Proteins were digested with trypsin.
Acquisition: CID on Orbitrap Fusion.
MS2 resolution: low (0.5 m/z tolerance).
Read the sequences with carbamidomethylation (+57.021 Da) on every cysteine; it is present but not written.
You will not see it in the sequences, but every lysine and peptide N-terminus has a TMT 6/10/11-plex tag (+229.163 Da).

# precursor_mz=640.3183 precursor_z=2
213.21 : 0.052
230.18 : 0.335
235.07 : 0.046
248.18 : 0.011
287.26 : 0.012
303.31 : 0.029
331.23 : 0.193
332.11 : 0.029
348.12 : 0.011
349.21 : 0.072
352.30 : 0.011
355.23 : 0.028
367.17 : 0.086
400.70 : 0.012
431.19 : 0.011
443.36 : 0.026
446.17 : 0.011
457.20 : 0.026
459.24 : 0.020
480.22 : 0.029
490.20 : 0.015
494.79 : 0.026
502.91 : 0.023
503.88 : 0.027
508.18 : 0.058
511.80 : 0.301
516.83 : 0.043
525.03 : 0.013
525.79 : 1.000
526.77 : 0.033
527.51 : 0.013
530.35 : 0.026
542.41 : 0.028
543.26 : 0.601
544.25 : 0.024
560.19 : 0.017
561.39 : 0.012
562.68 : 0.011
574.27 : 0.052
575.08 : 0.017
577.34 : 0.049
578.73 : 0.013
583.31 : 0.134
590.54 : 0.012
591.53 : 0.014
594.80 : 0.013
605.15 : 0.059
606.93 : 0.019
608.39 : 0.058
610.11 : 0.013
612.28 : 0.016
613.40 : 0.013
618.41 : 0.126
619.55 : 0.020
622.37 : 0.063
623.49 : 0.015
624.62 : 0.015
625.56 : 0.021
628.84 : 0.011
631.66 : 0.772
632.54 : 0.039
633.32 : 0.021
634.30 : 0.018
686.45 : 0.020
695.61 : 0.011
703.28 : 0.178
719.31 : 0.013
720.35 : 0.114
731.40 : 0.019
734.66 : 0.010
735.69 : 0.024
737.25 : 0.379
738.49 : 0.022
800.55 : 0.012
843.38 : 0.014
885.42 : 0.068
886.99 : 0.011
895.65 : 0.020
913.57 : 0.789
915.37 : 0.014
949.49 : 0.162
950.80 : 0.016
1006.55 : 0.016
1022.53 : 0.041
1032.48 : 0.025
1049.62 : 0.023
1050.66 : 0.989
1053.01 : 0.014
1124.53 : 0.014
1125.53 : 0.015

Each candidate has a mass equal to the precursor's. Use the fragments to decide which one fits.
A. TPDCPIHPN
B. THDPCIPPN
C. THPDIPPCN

(A)

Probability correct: 0.99
Fragment ions: y(2)-NH3 at 213.21 | y(2) at 230.18 | a(1) at 303.31 | b(1) at 331.23 | y(3)-H2O at 349.21 | y(3) at 367.17 | y(4) at 480.22 | b(7)²⁺ at 525.79 | b(3) at 543.26 | b(3) 13C at 544.25 | y(5) at 577.34 | prec-H2O²⁺ at 631.66 | b(4) at 703.28 | y(6)-NH3 at 720.35 | y(6) at 737.25 | b(6) at 913.57 | y(8) at 949.49 | a(7) at 1022.53 | b(7)-H2O at 1032.48 | b(7) at 1050.66